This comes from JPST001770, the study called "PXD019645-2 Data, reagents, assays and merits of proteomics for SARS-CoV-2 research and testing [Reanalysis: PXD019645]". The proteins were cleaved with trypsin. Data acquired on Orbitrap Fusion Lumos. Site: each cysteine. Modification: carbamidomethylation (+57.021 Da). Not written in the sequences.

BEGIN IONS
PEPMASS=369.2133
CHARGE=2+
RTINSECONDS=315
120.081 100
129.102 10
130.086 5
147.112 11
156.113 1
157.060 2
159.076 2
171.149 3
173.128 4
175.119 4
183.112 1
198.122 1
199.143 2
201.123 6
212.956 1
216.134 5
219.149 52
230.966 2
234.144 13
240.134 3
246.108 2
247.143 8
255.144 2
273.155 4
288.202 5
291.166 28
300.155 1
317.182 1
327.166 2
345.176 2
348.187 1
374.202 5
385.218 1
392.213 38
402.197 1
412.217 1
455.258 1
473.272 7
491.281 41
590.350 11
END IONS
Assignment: FVVTGSK (very high, 99%)
Modified residues: none | Formula: C34H56N8O10 | Precursor mass error: +0.1 ppm | Matched intensity: 92% | Measured neutral mass: 736.412 Da | Order taken from the database: none
Peak annotations: 120.081 [imm F]; 129.102 [y1-H2O]; 130.086 [y1-NH3]; 147.112 [y1]; 159.076 [int. TG]; 171.149 [int. VV-CO]; 173.128 [int. VT-CO]; 183.112 [int. VT-H2O]; 199.143 [int. VV]; 201.123 [int. VT]; 216.134 [y2-H2O]; 219.149 [a2]; 234.144 [y2]; 246.108 [int. TGS]; 247.143 [b2]; 273.155 [y3-H2O]; 291.166 [y3]; 345.176 [int. VTGS]; 374.202 [y4-H2O]; 392.213 [y4]; 473.272 [y5-H2O]; 491.281 [y5]; 590.350 [y6]